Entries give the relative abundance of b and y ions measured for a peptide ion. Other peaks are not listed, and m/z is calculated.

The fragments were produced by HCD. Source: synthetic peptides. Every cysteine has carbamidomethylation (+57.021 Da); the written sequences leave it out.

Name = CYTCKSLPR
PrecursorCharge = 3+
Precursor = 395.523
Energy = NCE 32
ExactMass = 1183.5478
Peak m/z  RA [%]  annotation
136.589  5  y2^2
175.119  65  y1
272.172  87  y2
300.695  5  y5^2
324.101  11  b2
380.710  24  y6^2
385.256  23  y3
425.149  12  b3
431.234  23  y7^2
472.288  100  y4
512.766  7  y8^2
600.383  43  y5
760.413  13  y6
861.461  4  y7

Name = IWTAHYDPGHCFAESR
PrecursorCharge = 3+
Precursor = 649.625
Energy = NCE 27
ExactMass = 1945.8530
Peak m/z  RA [%]  annotation
175.119  2  y1
262.151  9  y2
300.171  8  b2
401.218  2  b3
453.698  14  y7^2
462.231  3  y4
472.255  2  b4
482.209  3  y8^2
530.735  100  y9^2
588.249  9  y10^2
589.773  3  b10^2
609.299  9  y5
669.788  7  b11^2
738.310  11  y12^2
769.330  13  y6
772.378  2  b6
773.828  9  y13^2
824.352  27  y14^2
843.362  2  b14^2
887.405  39  b7
917.392  4  y15^2
963.410  1  y8
1041.479  3  b9
1060.463  7  y9
1175.490  2  y10

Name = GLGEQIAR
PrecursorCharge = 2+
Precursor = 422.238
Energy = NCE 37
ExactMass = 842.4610
Peak m/z  RA [%]  annotation
171.113  28  b2
175.119  46  y1
228.134  6  b3
246.156  21  y2
359.240  18  y3
487.299  39  y4
598.320  4  b6
616.341  12  y5
673.363  100  y6

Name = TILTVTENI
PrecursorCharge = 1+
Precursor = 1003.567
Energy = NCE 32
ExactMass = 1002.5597
Peak m/z  RA [%]  annotation
215.139  100  b2
246.145  32  y2
328.223  41  b3
429.271  58  b4
629.387  11  b6

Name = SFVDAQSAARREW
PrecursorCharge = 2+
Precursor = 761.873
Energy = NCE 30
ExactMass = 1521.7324
Peak m/z  RA [%]  annotation
235.108  14  b2
537.776  100  y9^2
595.307  14  b11^2
659.829  21  b12^2

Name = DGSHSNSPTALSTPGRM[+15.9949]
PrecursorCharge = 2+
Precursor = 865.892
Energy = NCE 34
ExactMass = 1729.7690
Peak m/z  RA [%]  annotation
166.053  8  y1
173.056  4  b2
379.176  3  y3
397.147  100  b4
476.229  87  y4
484.179  72  b5
577.276  26  y5
598.222  43  b6
664.308  54  y6
685.254  89  b7
736.352  46  y14^2
777.392  36  y7
779.868  9  y15^2
783.369  14  b16^2
808.378  24  y16^2
883.354  12  b9
949.477  12  y9
954.391  22  b10
1046.530  87  y10
1067.475  24  b11
1133.562  33  y11
1154.507  7  b12
1247.605  24  y12
1255.555  8  b13
1334.637  30  y13

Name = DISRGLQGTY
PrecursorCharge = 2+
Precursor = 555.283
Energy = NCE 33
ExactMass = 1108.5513
Peak m/z  RA [%]  annotation
182.081  100  y1
229.118  14  b2
283.129  21  y2
340.150  3  y3
385.711  2  b7^2
414.222  4  b8^2
464.746  3  b9^2
468.209  2  y4
472.251  10  b4
529.273  9  b5
642.357  46  b6
770.416  78  b7
794.416  4  y7
827.437  51  b8
881.448  54  y8
928.485  34  b9